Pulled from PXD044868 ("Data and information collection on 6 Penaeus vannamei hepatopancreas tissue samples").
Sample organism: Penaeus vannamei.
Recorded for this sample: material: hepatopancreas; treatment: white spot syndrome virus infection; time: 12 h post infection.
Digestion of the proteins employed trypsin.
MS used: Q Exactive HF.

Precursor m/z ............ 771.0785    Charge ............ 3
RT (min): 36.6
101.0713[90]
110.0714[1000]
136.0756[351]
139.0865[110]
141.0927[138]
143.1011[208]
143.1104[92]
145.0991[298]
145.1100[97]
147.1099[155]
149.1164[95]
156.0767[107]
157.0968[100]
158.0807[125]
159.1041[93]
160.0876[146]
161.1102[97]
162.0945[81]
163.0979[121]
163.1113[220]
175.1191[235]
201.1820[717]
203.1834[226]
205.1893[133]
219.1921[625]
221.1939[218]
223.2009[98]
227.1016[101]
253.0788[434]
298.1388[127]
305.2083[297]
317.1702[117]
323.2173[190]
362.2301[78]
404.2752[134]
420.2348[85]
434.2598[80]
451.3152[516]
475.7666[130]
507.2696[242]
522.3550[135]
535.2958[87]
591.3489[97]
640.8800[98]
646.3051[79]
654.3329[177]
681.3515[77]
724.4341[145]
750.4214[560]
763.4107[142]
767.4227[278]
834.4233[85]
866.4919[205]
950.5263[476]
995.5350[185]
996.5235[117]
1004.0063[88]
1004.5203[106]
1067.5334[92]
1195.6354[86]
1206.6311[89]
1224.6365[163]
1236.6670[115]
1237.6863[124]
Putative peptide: [+304.2054]-SDFIVETQHPEAMAK[+304.2054]
Posterior probability: 0.99
Chemical formula: C88[13C]14H163N25[15N]2O31S
Precursor error: -0.1 ppm
Intensity explained: 33%
Backbone bonds with an ion: 10 of 14
Neutral mass: 2310.214 Da
Fragment ions: 451.3152 y1 +K[+304.2054]; 522.3550 y2 +A; 724.4341 y4 +AM; 950.5263 y6 +PE; 475.7666 y6++; 507.2696 b2 +[+304.2054]-SD; 654.3329 b3 +F; 767.4227 b4 +I; 866.4919 b5 +V; 995.5350 b6 +E; 1224.6365 b8 +TQ; 681.3515 b9++ +H; 535.2958 y7-H2O++; 1206.6311 b8-H2O; 298.1388 internal PEA; 101.0713 Q immonium; 110.0714 H immonium